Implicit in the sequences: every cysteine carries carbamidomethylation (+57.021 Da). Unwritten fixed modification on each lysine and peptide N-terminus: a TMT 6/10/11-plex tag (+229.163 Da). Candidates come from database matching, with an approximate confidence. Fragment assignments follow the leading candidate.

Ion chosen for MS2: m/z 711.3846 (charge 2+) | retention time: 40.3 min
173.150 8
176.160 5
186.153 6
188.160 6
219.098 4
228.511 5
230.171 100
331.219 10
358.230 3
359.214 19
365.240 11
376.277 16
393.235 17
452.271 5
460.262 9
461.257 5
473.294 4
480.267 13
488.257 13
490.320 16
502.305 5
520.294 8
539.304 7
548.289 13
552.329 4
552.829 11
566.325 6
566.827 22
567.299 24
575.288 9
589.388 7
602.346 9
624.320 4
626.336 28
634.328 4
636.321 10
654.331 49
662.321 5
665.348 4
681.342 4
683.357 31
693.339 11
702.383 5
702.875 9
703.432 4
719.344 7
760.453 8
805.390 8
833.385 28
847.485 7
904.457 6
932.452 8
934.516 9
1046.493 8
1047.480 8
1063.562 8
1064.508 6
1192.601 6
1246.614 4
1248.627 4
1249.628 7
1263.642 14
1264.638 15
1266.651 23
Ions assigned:
- 376.277: y1
- 490.320: y2
- 589.388: y3
- 703.432: y4
- 760.453: y5
- 847.485: y6
- 934.516: y7
- 1063.562: y8
- 359.214: b1
- 488.257: b2
- 575.288: b3
- 662.321: b4
- 719.344: b5
- 833.385: b6
- 932.452: b7
- 1046.493: b8
- 473.294: y2-17
- 331.219: a1
- 460.262: a2
- 634.328: a4
- 805.390: a6
- 904.457: a7
- 702.383: precursor-18^2+
- 702.875: precursor-17^2+
- 230.171: tag ion
Ranked matches:
1. EESSGNVNK: 99%
Formula: C53[13C]8H102N14[15N]2O22
Bond coverage: 8 of 8
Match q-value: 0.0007
Source protein: Ribosomal RNA-processing protein 12 (RRP12, Q12754)
Residues: 704-712
Peptide ends: one end was not made by the enzyme

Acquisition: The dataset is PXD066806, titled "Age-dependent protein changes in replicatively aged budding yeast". The sample derives from Saccharomyces cerevisiae. Sample conditions: strain: BY4743 (diploid); material: isolated nuclei. Proteins were cut into peptides with trypsin. Analysis was carried out on Q Exactive.